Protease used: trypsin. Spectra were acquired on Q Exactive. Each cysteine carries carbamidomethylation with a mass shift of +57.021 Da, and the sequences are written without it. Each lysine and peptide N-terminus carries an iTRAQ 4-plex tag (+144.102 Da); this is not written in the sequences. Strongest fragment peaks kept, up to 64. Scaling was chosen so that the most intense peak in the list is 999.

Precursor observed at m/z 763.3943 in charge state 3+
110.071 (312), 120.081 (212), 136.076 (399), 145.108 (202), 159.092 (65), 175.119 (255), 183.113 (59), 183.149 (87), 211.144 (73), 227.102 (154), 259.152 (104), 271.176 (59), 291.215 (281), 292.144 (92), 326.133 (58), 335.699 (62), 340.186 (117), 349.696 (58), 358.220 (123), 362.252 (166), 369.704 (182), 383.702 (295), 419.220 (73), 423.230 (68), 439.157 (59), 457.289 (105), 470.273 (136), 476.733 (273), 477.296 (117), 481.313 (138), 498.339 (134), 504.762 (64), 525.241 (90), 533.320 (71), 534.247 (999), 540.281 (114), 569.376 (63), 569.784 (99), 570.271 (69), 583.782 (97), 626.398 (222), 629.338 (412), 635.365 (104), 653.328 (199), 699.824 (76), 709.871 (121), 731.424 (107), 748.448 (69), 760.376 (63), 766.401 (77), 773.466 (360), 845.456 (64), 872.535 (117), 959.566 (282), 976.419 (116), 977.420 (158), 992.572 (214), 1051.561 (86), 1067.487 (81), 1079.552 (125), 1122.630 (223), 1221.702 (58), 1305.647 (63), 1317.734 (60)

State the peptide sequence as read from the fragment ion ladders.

With a charge of 3+, the precursor at m/z 763.3943 amounts to 2287.161 Da as a neutral molecule.

In the y series, reading runs from the C-terminus and begins at water plus a proton (19.018):
y1 175.119: +156.101 = R
y ion 498.339: +323.220 = unidentified residues
y ion 569.376: +71.037 = A
y ion 626.398: +57.022 = G
y ion 773.466: +147.068 = F
y ion 872.535: +99.069 = V
y ion 959.566: +87.031 = S
y ion 1122.630: +163.064 = Y
y ion 1221.702: +99.072 = V
Gap between the last y ion and the whole peptide (MH+): 1066.47 = unidentified residues

b series, read from the N-terminus, beginning at a proton (1.007):
b1 259.152: +258.145 = N with the terminal +144.10
b2 358.220: +99.068 = V
b3 457.289: +99.069 = V
b5 629.338: +172.049 = possibly D + G (order not shown)
b6 766.401: +137.063 = H
b ion 1067.487: +301.086 = unidentified residues

Combined: NVV{172.049}H{301.086}VYSVFGA{323.220}R. These steps give only the mass of each gap.

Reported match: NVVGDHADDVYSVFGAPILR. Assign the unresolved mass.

- GD: calculated 172.048, observed 172.049
- ADD: calculated 301.091, observed 301.086
- PIL: calculated 323.221, observed 323.220
Whole peptide: calculated 2287.172 Da, measured 2287.161.

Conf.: confident, 99%
Labelled peaks: H immonium (110.071), F immonium (120.081), Y immonium (136.076), tag ion (145.108), y1 (175.119), internal PI-CO (183.149), internal PI (211.144), b1 (259.152), y2-NH3 (271.176), b2 (358.220), b6^2+ (383.702), b7^2+ (419.220), internal DHAD (439.157), b3 (457.289), b8^2+ (476.733), y4-NH3 (481.313), y4 (498.339), b9-H2O^2+ (525.241), b9^2+ (534.247), y5 (569.376), b10^2+ (583.782), y6 (626.398), b5 (629.338), b12-H2O^2+ (699.824), b6 (766.401), y7 (773.466), y8 (872.535), y9 (959.566), b9 (1067.487), y10 (1122.630), y11 (1221.702)